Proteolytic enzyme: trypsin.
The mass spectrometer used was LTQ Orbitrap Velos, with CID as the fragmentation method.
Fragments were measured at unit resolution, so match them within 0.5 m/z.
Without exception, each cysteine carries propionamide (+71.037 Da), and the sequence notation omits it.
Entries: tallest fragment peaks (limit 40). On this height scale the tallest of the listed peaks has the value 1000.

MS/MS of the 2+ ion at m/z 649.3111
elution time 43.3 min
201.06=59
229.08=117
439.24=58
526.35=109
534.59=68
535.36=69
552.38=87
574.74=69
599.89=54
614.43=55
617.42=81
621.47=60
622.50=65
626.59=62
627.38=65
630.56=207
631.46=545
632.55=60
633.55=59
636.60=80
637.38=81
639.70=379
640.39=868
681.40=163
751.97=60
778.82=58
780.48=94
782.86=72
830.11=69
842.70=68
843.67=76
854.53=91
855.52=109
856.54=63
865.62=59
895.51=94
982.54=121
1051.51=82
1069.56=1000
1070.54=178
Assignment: VESSDVEEYLK (confidence 99%)
Mods: none
Precursor mass error: -0.7 ppm
Bond coverage: 7 of 10
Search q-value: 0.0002
Observed mass: 1296.608 Da
Order not fixed by the main ion series: E8-K11
Identified fragments: 201.06 = a(2); 229.08 = b(2); 439.24 = y(7)-H2O(2+); 526.35 = y(9)-H2O(2+); 552.38 = y(4); 599.89 = y(10)(2+); 617.42 = b(6); 640.39 = p-H2O(2+); 681.40 = y(5); 780.48 = y(6); 895.51 = y(7); 982.54 = y(8); 1051.51 = y(9)-H2O; 1069.56 = y(9); 1070.54 = y(9) M+1